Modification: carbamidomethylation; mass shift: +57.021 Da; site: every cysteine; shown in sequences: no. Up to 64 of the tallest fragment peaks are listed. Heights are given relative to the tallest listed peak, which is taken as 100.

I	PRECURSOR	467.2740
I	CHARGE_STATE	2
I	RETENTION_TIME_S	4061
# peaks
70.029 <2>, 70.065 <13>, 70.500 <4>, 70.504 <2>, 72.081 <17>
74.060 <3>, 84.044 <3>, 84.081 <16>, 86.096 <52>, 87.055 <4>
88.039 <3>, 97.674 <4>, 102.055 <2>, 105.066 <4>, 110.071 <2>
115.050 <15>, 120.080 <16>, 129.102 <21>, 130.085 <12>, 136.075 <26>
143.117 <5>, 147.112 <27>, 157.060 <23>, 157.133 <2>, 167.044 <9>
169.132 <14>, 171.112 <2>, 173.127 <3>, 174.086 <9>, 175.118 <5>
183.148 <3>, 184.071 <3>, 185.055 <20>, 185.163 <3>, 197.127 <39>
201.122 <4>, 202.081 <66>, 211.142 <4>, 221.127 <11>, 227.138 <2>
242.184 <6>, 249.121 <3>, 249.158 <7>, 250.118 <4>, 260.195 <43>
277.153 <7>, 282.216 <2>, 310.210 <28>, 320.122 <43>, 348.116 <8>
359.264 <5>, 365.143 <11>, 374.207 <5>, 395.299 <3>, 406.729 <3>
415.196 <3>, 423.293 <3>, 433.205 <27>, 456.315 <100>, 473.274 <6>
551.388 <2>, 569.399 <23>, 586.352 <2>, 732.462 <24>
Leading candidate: SNYLPVIK [0.99]
Formula: C44H72N10O12; Calculated monoisotopic mass: 932.5331 Da; Error: +0.4 ppm; Explained intensity: 74%; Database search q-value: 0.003
Annotation: 456.315: y4+; 202.081: b2+; 86.096: imm(L/I); 260.195: y2+; 197.127: int(PV); 310.210: int(LPV); 147.112: y1+; 136.075: imm(Y); 732.462: y6+; 569.399: y5+; 129.102: y1-H2O+; 185.055: b2-NH3+; 72.081: imm(V); 84.081: imm(K-NH3); 169.132: int(PV-CO); 70.065: imm(P); 130.085: y1-NH3+; 365.143: b3+; 174.086: a2+; 348.116: b3-NH3+; 249.158: int(YL-CO); 277.153: int(YL); 473.274: int(YLPV); 242.184: y2-H2O+; 359.264: y3+; 374.207: int(YLP); 87.055: imm(N); 211.142: int(LP); 184.071: b2-H2O+; 183.148: int(LP-CO); 423.293: int(LPVI)

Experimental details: Peptides were generated by digestion with trypsin. Fragment spectra were generated by HCD and measured on Q Exactive Plus.